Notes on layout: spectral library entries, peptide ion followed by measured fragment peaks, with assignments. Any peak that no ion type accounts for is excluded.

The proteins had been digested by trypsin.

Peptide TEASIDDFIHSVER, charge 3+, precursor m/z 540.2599
110.073 28 H immonium
173.131 20 internal SI-CO
201.126 20 internal SI
203.102 68 a2
231.099 100 b2
304.163 15 y2
371.159 12 b4-H2O
490.269 80 y4
534.253 20 p-H2O³⁺
627.322 96 y5
740.404 32 y6
887.490 24 y7
984.473 8 y8-H2O
1002.482 48 y8
1100.498 16 y9-NH3
1117.525 24 y9
1230.590 8 y10
1317.622 56 y11
1388.680 100 y12
P(correct): 99%

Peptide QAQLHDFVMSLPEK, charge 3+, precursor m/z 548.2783
104.052 11 M immonium
120.080 18 F immonium
129.102 10 y1-H2O
130.085 7 y1-NH3
147.110 12 y1
200.098 7 b2
227.104 19 internal PE
258.146 12 y2-H2O
276.162 14 y2
310.156 11 b3-H2O
311.140 11 b3-NH3
352.684 7 y6²⁺
373.208 95 y3
411.704 22 b7-H2O²⁺
486.292 20 y4
561.269 20 b5-NH3
573.322 53 y5
675.321 7 b6-H2O
675.332 33 b12-H2O²⁺
676.299 54 b6-NH3
704.360 98 y6
713.862 3 y12-NH3²⁺
803.422 20 y7
822.375 8 b7-H2O
823.371 100 b7-NH3
921.451 10 b8-H2O
922.428 57 b8-NH3
939.468 9 b8
950.496 20 y8
1047.492 4 y9-H2O
1065.523 14 y9
1140.505 11 b10-NH3
1202.584 7 y10
1425.681 23 y12-H2O
P(correct): 99%

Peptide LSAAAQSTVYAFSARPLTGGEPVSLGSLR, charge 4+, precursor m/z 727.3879
136.077 13 Y immonium
254.154 11 b3-H2O
266.149 11 internal PVS-H2O
284.164 8 internal PVS
343.202 7 b4
375.236 11 y3
396.217 11 b5-H2O
414.238 11 b5
432.260 71 y4
542.298 13 b6
545.344 29 y5
555.278 13 internal PLTGGE
611.300 8 b7-H2O
632.376 100 y6
683.383 8 y14-NH3²⁺
730.401 8 b8
731.446 29 y7
811.421 24 b16²⁺
828.493 97 y8
848.953 8 y17²⁺
855.475 9 y25³⁺
992.504 11 b10
1040.048 11 b21²⁺
1046.521 10 b11-NH3
1350.694 8 b14-H2O
1365.706 7 y14-NH3
1524.787 19 b15
1844.003 28 y18
1915.037 25 y19
2078.080 19 y20
P(correct): 99%